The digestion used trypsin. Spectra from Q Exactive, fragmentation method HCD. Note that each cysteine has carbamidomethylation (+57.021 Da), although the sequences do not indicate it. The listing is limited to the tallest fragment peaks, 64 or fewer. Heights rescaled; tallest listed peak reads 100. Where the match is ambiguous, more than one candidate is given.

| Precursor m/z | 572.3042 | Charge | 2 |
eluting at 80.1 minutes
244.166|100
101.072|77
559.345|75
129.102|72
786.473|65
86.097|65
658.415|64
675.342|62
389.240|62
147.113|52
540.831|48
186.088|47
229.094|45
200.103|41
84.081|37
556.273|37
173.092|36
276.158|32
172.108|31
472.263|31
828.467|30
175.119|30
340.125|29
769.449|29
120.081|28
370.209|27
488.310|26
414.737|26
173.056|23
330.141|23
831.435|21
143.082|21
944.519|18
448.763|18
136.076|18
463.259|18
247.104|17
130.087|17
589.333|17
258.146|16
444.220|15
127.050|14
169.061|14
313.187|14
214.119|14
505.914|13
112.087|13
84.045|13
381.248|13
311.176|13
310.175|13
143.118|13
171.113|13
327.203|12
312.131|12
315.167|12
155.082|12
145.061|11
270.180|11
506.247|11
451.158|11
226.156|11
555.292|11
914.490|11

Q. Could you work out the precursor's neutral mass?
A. First m/z − 1.00728, then × 2: 1142.594 Da.

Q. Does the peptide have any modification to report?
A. No, there is none to report.

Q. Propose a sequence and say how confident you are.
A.
#1 GDGQQVAVLEK (0.99)

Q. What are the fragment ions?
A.
ion	m/z
Imm-E-H2O	84.05
Imm-K-NH3	84.08
Imm-L/I	86.10
Imm-Q	101.07
y1-H2O+	129.10
y1-NH3+	130.09
a2+	145.06
y1+	147.11
b2+	173.06
y2-H2O+	258.15
internal-VAV	270.18
y2+	276.16
b4-H2O+	340.13
y3+	389.24
y8-H2O++	448.76
y4+	488.31
y5+	559.35
y6+	658.42
y7-NH3+	769.45
y7+	786.47

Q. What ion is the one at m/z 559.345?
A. m/z 559.345 is y5+: the last 5 residues (AVLEK), charge 1+.

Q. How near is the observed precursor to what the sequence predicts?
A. Since the calculated m/z is 572.3039, the error works out to +0.6 ppm.

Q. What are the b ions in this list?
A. b2.